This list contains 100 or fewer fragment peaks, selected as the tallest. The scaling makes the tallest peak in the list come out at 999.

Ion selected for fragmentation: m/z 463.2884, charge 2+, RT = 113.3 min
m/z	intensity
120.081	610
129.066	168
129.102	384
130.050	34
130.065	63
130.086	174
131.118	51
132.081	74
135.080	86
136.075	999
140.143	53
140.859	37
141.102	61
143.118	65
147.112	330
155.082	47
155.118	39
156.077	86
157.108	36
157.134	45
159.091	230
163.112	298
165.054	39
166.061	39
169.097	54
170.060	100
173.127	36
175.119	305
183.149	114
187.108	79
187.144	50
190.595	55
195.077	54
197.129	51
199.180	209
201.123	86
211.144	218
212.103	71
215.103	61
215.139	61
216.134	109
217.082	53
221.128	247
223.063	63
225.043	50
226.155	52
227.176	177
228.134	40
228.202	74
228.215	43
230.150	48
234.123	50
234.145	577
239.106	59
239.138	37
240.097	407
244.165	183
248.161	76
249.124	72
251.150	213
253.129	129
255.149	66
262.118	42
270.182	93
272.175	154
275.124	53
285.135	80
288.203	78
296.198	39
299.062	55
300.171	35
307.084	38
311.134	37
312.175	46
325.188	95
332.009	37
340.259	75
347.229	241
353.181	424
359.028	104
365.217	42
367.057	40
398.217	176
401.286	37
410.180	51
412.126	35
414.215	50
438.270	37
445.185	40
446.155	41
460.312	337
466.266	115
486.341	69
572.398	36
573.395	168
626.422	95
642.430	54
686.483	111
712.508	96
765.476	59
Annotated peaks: 147.11: y1, 234.15: y2, 347.23: y3, 460.31: y4, 573.40: y5, 686.48: y6, 240.10: b2, 353.18: b3, 466.27: b4, 129.10: y1-H2O, 130.09: y1-NH3, 216.13: y2-H2O, 212.10: a2, 325.19: a3, 438.27: a4, 340.26: int LLL
Proposed peptide: (pyro)-QQLLLISK, probability 0.99
Formula: C43H76N10O12 | Monoisotopic mass: 924.5644 Da | Matched intensity: 31% | Cleavages seen: 6 of 7 | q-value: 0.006 | From protein: Conserved oligomeric Golgi complex subunit 7 (COG7, P83436) | Protein positions: 592-599 | Protein's organism: Homo sapiens | Measured neutral mass: 924.562 Da

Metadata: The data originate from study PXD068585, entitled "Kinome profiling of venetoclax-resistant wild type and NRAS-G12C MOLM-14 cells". Species of origin: Homo sapiens. The study asks how acute myeloid leukemia cells become resistant to venetoclax and gilteritinib, with RAS pathway stimulation as the suspected cause. Kinome profiling by multiplexed kinase inhibitor bead enrichment compared MOLM-14 cells with wild type or G12C-mutant NRAS, either treatment-naive or venetoclax resistant. Experimental condition: strain: MOLM-14; material: cells; genotype: NRAS G12C; extract: multiplexed kinase inhibitor bead enrichment. Digested with trypsin. Precursors were fragmented using HCD; instrument: Q Exactive HF.